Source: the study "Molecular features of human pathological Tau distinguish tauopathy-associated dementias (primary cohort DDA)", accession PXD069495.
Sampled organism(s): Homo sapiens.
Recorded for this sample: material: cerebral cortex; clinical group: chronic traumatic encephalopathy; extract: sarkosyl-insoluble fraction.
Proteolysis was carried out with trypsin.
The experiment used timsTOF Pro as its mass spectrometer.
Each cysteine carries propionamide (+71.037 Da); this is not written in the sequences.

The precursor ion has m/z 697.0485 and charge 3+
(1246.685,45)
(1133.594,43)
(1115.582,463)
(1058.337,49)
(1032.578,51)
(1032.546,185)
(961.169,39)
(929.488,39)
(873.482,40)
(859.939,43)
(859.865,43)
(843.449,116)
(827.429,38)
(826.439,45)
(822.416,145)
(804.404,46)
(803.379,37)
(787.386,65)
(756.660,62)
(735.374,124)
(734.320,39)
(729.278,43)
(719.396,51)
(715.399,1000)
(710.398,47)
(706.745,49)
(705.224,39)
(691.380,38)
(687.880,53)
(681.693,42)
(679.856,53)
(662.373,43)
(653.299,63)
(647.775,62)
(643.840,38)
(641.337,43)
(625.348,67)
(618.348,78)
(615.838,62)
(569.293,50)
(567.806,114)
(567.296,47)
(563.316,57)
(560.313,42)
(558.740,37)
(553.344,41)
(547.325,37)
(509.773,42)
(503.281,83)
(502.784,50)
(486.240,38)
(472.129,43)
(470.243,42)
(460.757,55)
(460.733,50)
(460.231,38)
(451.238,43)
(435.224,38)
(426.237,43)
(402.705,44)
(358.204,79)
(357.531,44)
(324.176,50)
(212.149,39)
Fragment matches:
  618.348 y6+
  715.399 y7+ +P
  358.204 y7++
  843.449 y8+ +Q
  735.374 b6+
  822.416 b7+ +S
  460.231 b8++ +P
  1032.546 b9+ +I
  1133.594 b10+ +T
  567.296 b10++
  1246.685 b11+ +L
  687.880 b12++ +Q
  826.439 y8-NH3+
  804.404 b7-H2O+
  402.705 b7-H2O++
  451.238 b8-H2O++
  1115.582 b10-H2O+
  691.380 parent-NH3+++
  569.293 int. PALSEA
Best hit: NQEIHLSPITLQPALSEAK
Match probability: 90%
Modifications: none; Molecular formula: C92H153N25O30; Calculated monoisotopic mass: 2088.1215 Da; Explained intensity: 55%; Bond coverage: 8 of 18; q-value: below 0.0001; Protein: Receptor-type tyrosine-protein phosphatase R (PTPRR, Q15256); Residues: 266-284; Precursor neutral mass: 2088.124 Da; Residues the ladder does not order: N1-L6, A14-K19